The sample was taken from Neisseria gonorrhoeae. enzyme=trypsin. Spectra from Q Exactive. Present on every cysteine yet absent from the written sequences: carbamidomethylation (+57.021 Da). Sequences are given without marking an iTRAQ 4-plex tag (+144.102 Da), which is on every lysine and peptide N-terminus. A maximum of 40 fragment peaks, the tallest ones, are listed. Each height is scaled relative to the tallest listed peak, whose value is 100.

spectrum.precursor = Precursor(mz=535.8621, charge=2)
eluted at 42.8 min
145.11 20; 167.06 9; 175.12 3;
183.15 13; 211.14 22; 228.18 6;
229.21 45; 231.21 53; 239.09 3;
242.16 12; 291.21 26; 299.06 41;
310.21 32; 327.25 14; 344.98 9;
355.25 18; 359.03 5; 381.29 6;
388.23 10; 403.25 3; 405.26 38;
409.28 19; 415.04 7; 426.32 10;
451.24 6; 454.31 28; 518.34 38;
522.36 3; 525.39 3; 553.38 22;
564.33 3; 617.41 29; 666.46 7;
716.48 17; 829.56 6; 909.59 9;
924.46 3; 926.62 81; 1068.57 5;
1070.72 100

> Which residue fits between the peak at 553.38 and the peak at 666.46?
A gap of 113.08 fits leucine or isoleucine (L/I), residue mass 113.08.

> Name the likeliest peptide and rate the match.
PIVVINK, near certain

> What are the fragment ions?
[(1070.72, "precursor"), (518.34, "y(3)"), (405.26, "y(2)"), (617.41, "y(4)"), (454.31, "b(3)"), (291.21, "y(1)"), (553.38, "b(4)"), (145.11, "whole tag"), (355.25, "b(2)"), (716.48, "y(5)"), (327.25, "a(2)"), (242.16, "b(1)"), (426.32, "a(3)"), (388.23, "y(2)-NH3"), (666.46, "b(5)"), (829.56, "y(6)"), (525.39, "a(4)")]

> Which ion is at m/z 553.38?
The annotation at m/z 553.38 is b(4), which stands for the first 4 residues (PIVV), charge 1+.

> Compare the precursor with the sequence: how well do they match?
The m/z should be 535.8624 in theory, so the error is -0.6 ppm.